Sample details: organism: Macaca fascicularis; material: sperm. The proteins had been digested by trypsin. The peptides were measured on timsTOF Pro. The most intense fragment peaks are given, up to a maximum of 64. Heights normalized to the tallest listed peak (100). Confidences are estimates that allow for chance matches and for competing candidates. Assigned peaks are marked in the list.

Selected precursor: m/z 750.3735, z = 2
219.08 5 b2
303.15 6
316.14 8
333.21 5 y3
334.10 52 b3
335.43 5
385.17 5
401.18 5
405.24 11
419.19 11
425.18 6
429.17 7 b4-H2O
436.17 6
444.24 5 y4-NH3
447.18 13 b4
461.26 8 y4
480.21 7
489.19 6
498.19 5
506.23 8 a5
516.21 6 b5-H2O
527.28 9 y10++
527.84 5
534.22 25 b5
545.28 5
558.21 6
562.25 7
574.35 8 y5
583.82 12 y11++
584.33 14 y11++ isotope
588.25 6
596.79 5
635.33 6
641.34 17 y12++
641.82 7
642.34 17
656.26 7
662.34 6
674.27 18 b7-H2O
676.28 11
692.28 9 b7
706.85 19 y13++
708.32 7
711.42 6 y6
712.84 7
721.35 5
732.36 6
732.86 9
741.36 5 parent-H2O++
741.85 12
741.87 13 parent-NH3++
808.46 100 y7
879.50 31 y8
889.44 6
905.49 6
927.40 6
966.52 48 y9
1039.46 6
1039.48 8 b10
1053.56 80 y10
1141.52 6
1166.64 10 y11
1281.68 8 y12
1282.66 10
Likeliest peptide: SMDLSSAPHLQSVK - high
Theoretical neutral mass: 1498.7450 Da | Error: -8.3 ppm | Cleavages seen: 11 of 13 | Measured neutral mass: 1498.732 Da | Order not shown by the fragments: S12-K14